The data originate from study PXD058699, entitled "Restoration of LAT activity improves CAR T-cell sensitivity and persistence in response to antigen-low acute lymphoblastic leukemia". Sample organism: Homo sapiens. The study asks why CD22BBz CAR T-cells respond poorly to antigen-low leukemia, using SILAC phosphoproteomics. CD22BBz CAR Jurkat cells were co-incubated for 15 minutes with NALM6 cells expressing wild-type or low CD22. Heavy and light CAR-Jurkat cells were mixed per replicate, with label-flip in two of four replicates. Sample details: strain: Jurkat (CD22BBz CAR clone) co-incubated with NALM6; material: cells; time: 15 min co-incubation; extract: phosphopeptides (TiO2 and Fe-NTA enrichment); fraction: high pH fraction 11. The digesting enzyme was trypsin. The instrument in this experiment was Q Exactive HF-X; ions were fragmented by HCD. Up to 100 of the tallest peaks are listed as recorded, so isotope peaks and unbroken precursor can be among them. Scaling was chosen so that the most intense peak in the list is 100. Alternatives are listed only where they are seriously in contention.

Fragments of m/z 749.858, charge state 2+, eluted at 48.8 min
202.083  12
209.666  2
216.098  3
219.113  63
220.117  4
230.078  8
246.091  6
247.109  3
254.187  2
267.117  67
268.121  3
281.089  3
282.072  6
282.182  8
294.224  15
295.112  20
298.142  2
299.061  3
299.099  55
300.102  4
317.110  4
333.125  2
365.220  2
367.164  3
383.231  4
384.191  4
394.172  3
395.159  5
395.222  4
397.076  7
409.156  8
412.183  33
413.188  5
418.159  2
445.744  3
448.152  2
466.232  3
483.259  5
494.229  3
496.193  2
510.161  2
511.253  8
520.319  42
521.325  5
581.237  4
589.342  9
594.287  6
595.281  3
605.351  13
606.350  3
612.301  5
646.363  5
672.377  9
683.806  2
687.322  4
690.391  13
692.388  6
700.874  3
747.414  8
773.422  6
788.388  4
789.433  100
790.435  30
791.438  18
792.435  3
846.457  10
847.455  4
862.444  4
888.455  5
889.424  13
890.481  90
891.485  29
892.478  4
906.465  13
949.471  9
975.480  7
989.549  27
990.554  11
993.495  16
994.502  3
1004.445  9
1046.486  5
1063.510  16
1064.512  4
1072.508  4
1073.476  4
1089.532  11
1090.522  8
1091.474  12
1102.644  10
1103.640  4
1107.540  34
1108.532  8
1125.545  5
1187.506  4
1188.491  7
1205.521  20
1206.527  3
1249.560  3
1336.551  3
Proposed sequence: NDS(ph)LVTPSPQQAR(+6) (99%)
Modified residues: phosphorylation on S3 and a heavy SILAC label on R13; Elemental formula: C52[13C]6H98N19O25P; Intensity explained: 44%; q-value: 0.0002; Protein match: Isoform 2 of Mitochondrial fission factor (MFF, Q9GZY8-2)
Ion assignments:
605.351,y5
692.388,y6
789.433,y7
395.222,y7(2+)
890.481,y8
445.744,y8(2+)
989.549,y9
1102.644,y10
230.078,b2
397.076,b3
510.161,b4
299.099,b3-H3PO4
412.183,b4-H3PO4
511.253,b5-H3PO4
612.301,b6-H3PO4
202.083,a2
700.874,precursor-H3PO4(2+)
300.102,b3-H3PO4 iso1
413.188,b4-H3PO4 iso1
606.350,y5 iso1
790.435,y7 iso1
791.438,y7 iso2
792.435,y7 iso3
891.485,y8 iso1
990.554,y9 iso1
1103.640,y10 iso1